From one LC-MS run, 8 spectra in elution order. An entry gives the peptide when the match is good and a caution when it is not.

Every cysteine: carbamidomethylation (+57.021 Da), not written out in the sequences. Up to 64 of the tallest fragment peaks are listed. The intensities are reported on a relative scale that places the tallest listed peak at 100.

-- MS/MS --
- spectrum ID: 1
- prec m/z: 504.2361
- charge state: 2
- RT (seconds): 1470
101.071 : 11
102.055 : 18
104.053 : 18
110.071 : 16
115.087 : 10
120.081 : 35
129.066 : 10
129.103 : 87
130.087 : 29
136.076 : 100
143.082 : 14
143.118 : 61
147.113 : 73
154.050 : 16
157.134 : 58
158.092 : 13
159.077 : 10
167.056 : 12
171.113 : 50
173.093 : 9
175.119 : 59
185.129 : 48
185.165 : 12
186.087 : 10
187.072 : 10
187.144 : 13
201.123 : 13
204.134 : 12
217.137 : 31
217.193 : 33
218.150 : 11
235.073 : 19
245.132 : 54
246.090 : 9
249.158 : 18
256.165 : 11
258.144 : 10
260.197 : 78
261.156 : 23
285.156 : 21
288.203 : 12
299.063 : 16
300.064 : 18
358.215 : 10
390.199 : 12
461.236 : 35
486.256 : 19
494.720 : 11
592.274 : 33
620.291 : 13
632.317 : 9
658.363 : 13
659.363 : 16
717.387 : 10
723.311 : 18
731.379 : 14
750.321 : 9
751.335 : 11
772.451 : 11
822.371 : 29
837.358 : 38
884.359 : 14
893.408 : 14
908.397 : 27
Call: VANMMAEGGK, very high, 99%
Formula: C40H70N12O14S2
Calculated mass: 1006.4576 Da
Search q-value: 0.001
Peaks accounted for: y1-H2O = 129.10, y1 = 147.11, a2 = 143.12, b2 = 171.11, y8 = 837.36, y5 = 461.24, y6 = 592.27, y1-NH3 = 130.09, y9 = 908.40, y3 = 261.16, b3 = 285.16, y7 = 723.31, immonium E = 102.06, immonium M = 104.05, y4 = 390.20, y2 = 204.13

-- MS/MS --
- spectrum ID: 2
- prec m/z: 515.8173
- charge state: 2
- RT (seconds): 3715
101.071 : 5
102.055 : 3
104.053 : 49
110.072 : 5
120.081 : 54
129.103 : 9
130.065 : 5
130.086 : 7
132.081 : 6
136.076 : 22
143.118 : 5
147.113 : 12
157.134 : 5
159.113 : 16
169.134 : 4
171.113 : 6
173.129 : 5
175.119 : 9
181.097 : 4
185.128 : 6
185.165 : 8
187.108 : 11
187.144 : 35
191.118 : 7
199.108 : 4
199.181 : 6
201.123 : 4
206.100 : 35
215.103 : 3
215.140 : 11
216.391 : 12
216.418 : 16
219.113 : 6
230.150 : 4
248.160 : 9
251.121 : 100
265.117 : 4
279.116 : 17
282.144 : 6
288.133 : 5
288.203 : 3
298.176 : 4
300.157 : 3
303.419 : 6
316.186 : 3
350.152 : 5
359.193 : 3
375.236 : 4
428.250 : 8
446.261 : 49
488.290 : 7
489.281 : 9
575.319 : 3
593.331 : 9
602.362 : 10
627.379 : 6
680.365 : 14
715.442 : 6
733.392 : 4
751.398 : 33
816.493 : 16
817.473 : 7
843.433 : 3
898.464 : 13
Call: TLTLLNVTR, high, 90%
Formula: C45H83N13O14
Calculated mass: 1029.6182 Da
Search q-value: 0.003
Peaks accounted for: a2 = 187.14, y7 = 816.49, b2 = 215.14, y5 = 602.36, y1 = 175.12, y4 = 489.28, y6 = 715.44, y3 = 375.24, b3-H2O = 298.18, b3 = 316.19
Likely interfering peptide: MFASFPTTK (2+, m/z 515.26): y1 = 147.11, y2 = 248.16, b2 = 279.12, b3 = 350.15, y4 = 446.26, y5 = 593.33, y6 = 680.37, y7 = 751.40, y8 = 898.46

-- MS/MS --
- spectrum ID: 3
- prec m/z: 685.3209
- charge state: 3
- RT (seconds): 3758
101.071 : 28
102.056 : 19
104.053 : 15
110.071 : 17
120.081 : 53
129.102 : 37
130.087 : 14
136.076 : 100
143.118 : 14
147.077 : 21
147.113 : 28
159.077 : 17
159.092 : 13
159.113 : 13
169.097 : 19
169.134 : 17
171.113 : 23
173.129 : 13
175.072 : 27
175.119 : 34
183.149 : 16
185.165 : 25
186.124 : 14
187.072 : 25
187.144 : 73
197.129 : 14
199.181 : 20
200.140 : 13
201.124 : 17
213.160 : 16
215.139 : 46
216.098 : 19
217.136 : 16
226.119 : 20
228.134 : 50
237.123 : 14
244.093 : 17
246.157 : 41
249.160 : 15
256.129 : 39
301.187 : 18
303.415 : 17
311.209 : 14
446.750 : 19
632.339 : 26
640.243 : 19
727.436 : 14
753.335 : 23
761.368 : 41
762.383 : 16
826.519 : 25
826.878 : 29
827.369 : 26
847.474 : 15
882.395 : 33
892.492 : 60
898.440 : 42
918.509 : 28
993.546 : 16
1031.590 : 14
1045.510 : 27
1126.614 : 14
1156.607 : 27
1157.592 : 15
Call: SSVQMNTNFFHESGLEAR, high, 90%
Formula: C87H132N26O30S
Calculated mass: 2052.9323 Da
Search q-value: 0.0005
Peaks accounted for: immonium F = 120.08, y8 = 898.44, y2 = 246.16, b3-H2O = 256.13, y1 = 175.12, y15-NH3++ = 882.40, y14++ = 826.88, immonium Q = 101.07, y9 = 1045.51, b2 = 175.07, y6 = 632.34, a2 = 147.08, immonium E = 102.06, immonium H = 110.07, immonium M = 104.05

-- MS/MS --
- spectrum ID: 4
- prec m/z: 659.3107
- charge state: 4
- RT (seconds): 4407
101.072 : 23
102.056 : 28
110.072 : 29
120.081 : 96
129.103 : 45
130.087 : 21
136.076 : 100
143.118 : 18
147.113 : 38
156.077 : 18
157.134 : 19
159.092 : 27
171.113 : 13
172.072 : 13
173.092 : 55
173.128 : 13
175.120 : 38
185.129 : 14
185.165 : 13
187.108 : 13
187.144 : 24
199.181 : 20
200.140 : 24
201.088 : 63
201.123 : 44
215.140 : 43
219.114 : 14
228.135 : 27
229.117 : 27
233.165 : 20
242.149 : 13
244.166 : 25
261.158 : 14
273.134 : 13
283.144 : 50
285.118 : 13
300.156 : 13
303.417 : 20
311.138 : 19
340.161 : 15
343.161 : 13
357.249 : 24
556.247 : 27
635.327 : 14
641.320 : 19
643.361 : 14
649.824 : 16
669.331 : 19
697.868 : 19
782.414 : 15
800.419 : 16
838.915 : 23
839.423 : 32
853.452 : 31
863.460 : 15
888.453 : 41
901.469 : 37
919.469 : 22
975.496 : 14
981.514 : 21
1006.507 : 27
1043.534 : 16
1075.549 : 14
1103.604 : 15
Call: EVHDSCNNGNIINWQALIHEDR, high, 90%
Formula: C110H168N36O38S
Calculated mass: 2633.2041 Da
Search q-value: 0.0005
Peaks accounted for: a2 = 201.12, y15-NH3++ = 888.45, y1 = 175.12, y7 = 853.45, immonium H = 110.07, a1 = 102.06, b2 = 229.12, y4 = 556.25, immonium W = 159.09, immonium Q = 101.07, y8 = 981.51, y5 = 669.33, y11++ = 697.87, y10++ = 641.32, y6 = 782.41

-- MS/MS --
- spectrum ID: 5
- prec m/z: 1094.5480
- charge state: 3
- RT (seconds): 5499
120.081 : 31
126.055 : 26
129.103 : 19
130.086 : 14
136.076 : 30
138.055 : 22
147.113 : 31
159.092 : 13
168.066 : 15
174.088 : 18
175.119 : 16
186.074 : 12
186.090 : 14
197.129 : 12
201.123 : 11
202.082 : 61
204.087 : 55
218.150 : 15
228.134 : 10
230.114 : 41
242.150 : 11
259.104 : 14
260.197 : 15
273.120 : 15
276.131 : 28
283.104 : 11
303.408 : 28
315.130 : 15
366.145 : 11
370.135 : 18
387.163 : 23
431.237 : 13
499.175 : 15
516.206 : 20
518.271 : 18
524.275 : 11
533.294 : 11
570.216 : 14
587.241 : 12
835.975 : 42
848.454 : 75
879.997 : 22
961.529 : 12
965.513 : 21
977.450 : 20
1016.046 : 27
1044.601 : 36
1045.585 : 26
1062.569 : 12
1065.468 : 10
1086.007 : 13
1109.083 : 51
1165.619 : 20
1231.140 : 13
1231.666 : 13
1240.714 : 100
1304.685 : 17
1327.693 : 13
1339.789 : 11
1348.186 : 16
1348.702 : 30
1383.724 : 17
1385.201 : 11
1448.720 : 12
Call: NSGQEASFMIWTGDSPPHVPVPELSTGTVIK, very high, 99%
Formula: C146H225N37O47S
Calculated mass: 3280.6074 Da
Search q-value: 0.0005
Peaks accounted for: y12 = 1240.71, b2 = 202.08, y21++ = 1109.08, y16++ = 835.98, y10 = 1044.60, immonium F = 120.08, y1 = 147.11, y20++ = 1016.05, b4 = 387.16, y19++ = 965.51, b5 = 516.21, y22++ = 1165.62, y1-H2O = 129.10, a2 = 174.09, b4-NH3 = 370.14, y24++ = 1304.69, y26++ = 1383.72, y25++ = 1348.19, internal GQE = 315.13, b5-NH3 = 499.18, y2 = 260.20, internal SGQ = 273.12, b3 = 259.10, y1-NH3 = 130.09, b6-NH3 = 570.22, internal PPHV = 431.24, y23++ = 1231.14, immonium W = 159.09, b6 = 587.24, internal VP = 197.13, y13 = 1339.79, internal LS = 201.12, b10 = 1065.47

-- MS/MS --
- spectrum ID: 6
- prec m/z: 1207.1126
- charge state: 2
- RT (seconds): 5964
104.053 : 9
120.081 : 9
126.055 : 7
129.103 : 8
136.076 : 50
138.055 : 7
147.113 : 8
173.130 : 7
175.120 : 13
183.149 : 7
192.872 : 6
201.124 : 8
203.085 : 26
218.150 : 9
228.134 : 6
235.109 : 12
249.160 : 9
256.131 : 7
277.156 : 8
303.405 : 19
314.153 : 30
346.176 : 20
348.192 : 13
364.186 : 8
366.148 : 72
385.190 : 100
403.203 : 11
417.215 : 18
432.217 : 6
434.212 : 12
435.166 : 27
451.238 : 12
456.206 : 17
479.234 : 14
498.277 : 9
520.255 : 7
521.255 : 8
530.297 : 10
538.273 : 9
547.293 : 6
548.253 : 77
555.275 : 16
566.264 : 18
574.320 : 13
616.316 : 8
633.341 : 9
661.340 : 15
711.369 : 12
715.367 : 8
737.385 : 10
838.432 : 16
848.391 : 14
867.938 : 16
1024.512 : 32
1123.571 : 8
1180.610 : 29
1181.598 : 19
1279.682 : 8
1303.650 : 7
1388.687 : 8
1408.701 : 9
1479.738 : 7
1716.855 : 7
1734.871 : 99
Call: MAYLSIPGTAEVGVWTYNLEAK, very high, 99%
Formula: C111H169N25O33S
Calculated mass: 2412.2035 Da
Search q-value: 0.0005
Peaks accounted for: y16 = 1734.87, b5-H2O = 548.25, b3 = 366.15, immonium Y = 136.08, y8 = 1024.51, y10 = 1180.61, b2 = 203.09, internal YLS-H2O = 346.18, b5 = 566.26, internal PGTAE = 456.21, y16++ = 867.94, y7 = 838.43, internal PGTAEV = 555.28, b6-H2O = 661.34, b4 = 479.23, y5 = 574.32, internal AYL = 348.19, a4 = 451.24, internal AY = 235.11, y6 = 737.39, a5 = 538.27, y12 = 1408.70, immonium M = 104.05, y2 = 218.15, internal YL-CO = 249.16, y1 = 147.11, y11 = 1279.68, y2-NH3 = 201.12, internal YL = 277.16, y1-H2O = 129.10, y9 = 1123.57, internal YLS = 364.19, y16-H2O = 1716.86, y13 = 1479.74, internal PGT = 256.13, internal NL = 228.13

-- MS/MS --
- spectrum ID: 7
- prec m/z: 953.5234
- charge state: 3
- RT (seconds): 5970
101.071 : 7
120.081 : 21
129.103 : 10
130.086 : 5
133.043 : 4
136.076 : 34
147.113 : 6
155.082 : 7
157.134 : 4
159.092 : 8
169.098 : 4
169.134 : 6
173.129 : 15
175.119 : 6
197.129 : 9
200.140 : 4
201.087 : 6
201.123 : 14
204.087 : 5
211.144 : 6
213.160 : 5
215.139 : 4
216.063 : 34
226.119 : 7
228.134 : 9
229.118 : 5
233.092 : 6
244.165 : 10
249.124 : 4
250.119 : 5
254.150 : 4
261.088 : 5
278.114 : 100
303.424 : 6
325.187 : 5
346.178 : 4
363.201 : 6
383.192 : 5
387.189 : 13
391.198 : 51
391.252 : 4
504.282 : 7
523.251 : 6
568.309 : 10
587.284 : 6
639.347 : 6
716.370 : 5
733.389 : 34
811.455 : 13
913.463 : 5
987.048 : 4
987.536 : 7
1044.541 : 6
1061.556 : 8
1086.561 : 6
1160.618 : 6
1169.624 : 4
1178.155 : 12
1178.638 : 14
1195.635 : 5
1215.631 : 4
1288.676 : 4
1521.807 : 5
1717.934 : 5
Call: YNILPVADGKAPFALQVNTLPLNFDK, high, 90%
Formula: C134H208N32O37
Calculated mass: 2857.5378 Da
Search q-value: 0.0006
Peaks accounted for: b2 = 278.11, b3 = 391.20, y6 = 733.39, immonium Y = 136.08, immonium F = 120.08, y1-H2O = 129.10, internal PVADGK = 568.31, internal PV = 197.13, internal NI = 228.13, y9 = 1061.56, b4 = 504.28, immonium Q = 101.07, internal PV-CO = 169.13, y4 = 523.25, y1 = 147.11, a3 = 363.20, internal PLNFD = 587.28, internal LP = 211.14, y1-NH3 = 130.09, internal PVAD = 383.19, internal PLN = 325.19, b2-NH3 = 261.09, a2 = 250.12, internal KA = 200.14, y18++ = 987.05, internal TL = 215.14, internal AP = 169.10, y22-NH3++ = 1169.62

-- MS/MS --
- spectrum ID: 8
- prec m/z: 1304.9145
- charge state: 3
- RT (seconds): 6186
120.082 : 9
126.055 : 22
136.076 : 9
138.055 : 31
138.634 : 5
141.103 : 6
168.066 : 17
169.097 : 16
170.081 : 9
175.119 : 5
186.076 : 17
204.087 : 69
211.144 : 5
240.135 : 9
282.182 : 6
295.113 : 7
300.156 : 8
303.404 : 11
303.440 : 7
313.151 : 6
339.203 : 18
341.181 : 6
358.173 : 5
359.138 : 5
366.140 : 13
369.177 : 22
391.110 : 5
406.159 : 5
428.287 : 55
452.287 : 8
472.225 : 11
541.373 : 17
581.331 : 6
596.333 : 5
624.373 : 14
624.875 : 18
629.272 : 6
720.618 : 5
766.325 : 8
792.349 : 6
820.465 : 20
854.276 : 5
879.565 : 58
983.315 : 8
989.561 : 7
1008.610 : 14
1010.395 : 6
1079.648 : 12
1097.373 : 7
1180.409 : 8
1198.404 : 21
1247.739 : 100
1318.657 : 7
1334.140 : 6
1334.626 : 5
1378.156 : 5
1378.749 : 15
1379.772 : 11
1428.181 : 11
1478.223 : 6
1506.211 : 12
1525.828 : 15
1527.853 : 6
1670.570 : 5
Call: FEECCQENTPM(ox)NIFM(ox)CTYFMPAAEPLQLPAIK, moderate, 75% / FEECCQENTPMNIFM(ox)CTYFM(ox)PAAEPLQLPAIK, very low, 10% / FEECCQENTPM(ox)NIFMCTYFM(ox)PAAEPLQLPAIK, very low, 5%
Peaks accounted for (first sequence): y12 = 1247.74, y8 = 879.57, y4 = 428.29, internal PAAE = 369.18, b9 = 1198.40, y12++ isotope = 624.88, internal PLQ = 339.20, y5 = 541.37, internal PA = 169.10, y14 = 1525.83, y13 = 1378.75, y9 = 1008.61, y12++ = 624.37, y10 = 1079.65, internal PM(ox)NI = 472.23, internal PAA = 240.14, immonium F = 120.08, immonium Y = 136.08, internal PM(ox)NIFM(ox) = 766.33, b9-H2O = 1180.41, internal PLQL = 452.29, b7 = 983.32, internal FM(ox) = 295.11, b8 = 1097.37, internal NTP = 313.15, internal PA-CO = 141.10, internal LPA = 282.18, b3 = 406.16, internal PL = 211.14, internal PM(ox)N = 359.14, b6 = 854.28

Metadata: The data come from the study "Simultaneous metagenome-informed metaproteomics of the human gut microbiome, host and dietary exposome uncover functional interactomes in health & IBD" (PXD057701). Species in the dataset: Homo sapiens and Mus musculus. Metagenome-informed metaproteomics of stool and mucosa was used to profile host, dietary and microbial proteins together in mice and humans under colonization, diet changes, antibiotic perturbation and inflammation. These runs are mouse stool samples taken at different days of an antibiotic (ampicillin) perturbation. Protein cleavage by trypsin. Precursor fragmentation: HCD.